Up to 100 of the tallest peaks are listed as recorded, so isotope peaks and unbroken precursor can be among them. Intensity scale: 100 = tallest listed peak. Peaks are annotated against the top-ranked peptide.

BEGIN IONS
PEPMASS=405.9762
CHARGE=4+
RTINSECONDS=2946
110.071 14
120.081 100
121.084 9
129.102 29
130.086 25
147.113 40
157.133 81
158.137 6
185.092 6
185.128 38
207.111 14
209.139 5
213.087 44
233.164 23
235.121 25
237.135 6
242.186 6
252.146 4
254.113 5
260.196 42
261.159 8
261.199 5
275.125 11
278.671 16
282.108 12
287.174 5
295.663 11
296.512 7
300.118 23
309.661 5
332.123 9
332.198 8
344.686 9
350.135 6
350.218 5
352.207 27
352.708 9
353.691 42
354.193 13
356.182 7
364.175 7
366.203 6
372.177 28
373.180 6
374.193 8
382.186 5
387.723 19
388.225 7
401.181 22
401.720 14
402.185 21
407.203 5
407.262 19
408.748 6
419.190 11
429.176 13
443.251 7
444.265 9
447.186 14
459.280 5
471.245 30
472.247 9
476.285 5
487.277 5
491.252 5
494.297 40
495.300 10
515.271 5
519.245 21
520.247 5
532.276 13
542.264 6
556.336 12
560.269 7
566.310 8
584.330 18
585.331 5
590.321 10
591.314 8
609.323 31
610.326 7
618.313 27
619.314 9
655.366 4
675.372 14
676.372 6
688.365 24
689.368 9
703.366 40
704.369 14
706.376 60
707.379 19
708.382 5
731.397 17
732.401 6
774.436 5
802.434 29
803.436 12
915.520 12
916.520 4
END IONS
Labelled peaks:
y_1 147.113
y_2 260.196
y_4 494.297
y_5 609.323
y_6 706.376
y_6^2 353.691
b_2 185.128
b_3 332.198
b_5 566.310
b_6 703.366
b_7 802.434
b_7^2 401.720
b_8 915.520
y_1-H2O 129.102
y_1-NH3 130.086
y_2-H2O 242.186
y_4-H2O 476.285
y_5-H2O 591.314
y_6-H2O 688.365
y_6-H2O^2 344.686
a_2 157.133
a_6 675.372
a_7 774.436
internal PD-CO 185.092
internal HV-CO 209.139
internal PD 213.087
internal LF-CO 233.164
internal HV 237.135
internal LF 261.159
internal HH 275.125
internal PDS-H2O 282.108
internal PDS 300.118
internal DSF-H2O 332.123
internal DSF 350.135
internal HVI 350.218
internal PHH 372.177
internal HHV 374.193
internal FPH 382.186
internal PDSF 447.186
internal PHHV 471.245
internal HHVI 487.277
internal FPHH 519.245
internal PDSFL 560.269
internal PHHVI 584.330
imm H 110.071
imm F 120.081
imm F 13C 121.084
a_2 13C 158.137
y_2 13C 261.199
y_6^2 13C 354.193
internal PHH 13C 373.180
internal PHHV 13C 472.247
y_4 13C 495.300
internal FPHH 13C 520.247
internal PHHVI 13C 585.331
y_5 13C 610.326
a_6 13C 676.372
y_6-H2O 13C 689.368
b_6 13C 704.369
y_6 13C 707.379
y_6 13C2 708.382
b_7 13C 803.436
b_8 13C 916.520
Possible identities:
1. ALFPHHVIPDSFLK	99%
Modifications: none
Molecular formula: C79H117N19O18
Error: -4.1 ppm
Bonds covered: 10 of 13
Observed mass: 1619.876 Da
Residues whose order the peaks leave open: A1-L2, P4-H5, S11-F12

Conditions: organism=Homo sapiens. Cleavage enzyme: trypsin. The spectra were recorded with HCD fragmentation.